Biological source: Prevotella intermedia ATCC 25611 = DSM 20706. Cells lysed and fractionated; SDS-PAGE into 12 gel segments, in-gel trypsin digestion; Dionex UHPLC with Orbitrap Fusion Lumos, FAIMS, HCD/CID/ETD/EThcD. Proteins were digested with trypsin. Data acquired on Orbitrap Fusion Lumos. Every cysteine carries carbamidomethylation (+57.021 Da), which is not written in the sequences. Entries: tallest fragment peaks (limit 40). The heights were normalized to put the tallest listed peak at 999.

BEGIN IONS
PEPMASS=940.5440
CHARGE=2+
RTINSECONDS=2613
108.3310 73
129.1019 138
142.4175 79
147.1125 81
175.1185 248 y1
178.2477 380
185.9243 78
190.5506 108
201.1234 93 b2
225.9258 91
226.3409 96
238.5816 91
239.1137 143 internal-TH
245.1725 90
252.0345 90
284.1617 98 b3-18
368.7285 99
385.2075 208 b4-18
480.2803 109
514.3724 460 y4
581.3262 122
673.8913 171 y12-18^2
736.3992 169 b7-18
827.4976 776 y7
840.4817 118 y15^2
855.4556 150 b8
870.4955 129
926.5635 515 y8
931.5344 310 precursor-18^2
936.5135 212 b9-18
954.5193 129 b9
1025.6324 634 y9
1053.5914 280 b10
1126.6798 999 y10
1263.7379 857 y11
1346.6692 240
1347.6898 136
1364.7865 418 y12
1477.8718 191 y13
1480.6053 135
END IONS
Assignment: VTTTLTHTVVPTDILIR
Reliability: very high
PTMs: none; Formula: C84H146N22O26; Monoisotopic mass: 1879.0779 Da; Precursor error: -2.3 ppm; Stretches of unproven order: V1-T2, P11-D13